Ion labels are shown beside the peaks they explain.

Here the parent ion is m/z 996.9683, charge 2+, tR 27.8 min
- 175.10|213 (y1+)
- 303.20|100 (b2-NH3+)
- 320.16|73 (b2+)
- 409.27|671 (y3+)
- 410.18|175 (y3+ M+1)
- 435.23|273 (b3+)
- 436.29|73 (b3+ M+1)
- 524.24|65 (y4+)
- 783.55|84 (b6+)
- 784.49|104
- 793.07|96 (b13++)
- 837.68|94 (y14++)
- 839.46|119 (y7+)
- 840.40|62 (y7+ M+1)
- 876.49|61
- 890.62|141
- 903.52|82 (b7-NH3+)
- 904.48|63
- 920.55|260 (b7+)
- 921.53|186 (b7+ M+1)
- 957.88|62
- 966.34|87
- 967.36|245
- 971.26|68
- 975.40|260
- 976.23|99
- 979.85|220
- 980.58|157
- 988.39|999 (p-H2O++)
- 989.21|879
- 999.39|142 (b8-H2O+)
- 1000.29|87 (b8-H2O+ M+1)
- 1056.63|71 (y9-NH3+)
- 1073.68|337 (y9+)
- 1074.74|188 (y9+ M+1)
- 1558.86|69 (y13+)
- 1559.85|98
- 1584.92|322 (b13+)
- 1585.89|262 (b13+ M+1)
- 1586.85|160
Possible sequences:
- YRDQYGHPHTTLDFSR	near certain
Calculated mass: 1991.9238 Da; Intensity explained: 65%; Bond coverage: 8 of 15; Order taken from the database: Y1-R2, Q4-G6, P8-H9, T10-L12, F14-S15

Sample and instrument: Taxonomy: Toxoplasma gondii. Digested with trypsin. The instrument used was Orbitrap Eclipse. Expect fragment mass errors of up to 0.5 m/z.